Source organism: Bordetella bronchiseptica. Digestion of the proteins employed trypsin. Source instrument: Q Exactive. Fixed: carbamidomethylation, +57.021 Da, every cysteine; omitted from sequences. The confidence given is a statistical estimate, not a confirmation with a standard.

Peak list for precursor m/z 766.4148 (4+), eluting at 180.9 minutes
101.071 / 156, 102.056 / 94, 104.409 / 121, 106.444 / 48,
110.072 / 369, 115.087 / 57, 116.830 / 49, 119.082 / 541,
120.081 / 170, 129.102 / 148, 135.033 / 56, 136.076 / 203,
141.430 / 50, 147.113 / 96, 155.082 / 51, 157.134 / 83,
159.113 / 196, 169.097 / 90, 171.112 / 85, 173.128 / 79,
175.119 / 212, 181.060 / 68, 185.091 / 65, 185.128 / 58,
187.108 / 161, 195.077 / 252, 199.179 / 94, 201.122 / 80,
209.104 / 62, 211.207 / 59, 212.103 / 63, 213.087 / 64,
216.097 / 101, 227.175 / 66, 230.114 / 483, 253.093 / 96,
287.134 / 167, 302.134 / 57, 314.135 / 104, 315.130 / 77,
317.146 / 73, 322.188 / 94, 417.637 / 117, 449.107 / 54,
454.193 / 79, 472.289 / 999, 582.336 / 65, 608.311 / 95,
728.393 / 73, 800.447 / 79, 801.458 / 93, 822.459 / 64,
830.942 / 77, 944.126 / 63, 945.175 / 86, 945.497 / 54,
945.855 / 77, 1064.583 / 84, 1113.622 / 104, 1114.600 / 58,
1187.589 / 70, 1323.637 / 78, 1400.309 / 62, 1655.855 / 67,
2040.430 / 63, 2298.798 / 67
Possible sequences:
1. TQSQALAHVQTIAAERPGQYVLLDPVTR, weak
Observed mass: 3061.630 Da
What each peak is: {"101.071": "Imm-Q", "102.056": "Imm-E", "110.072": "Imm-H", "136.076": "Imm-Y", "175.119": "y1", "212.103": "b2-H2O", "213.087": "b2-NH3", "230.114": "b2", "287.134": "int(SQA)", "317.146": "b3", "322.188": "int(LAH)", "472.289": "y4", "945.175": "y26 3+", "1113.622": "y20 2+"}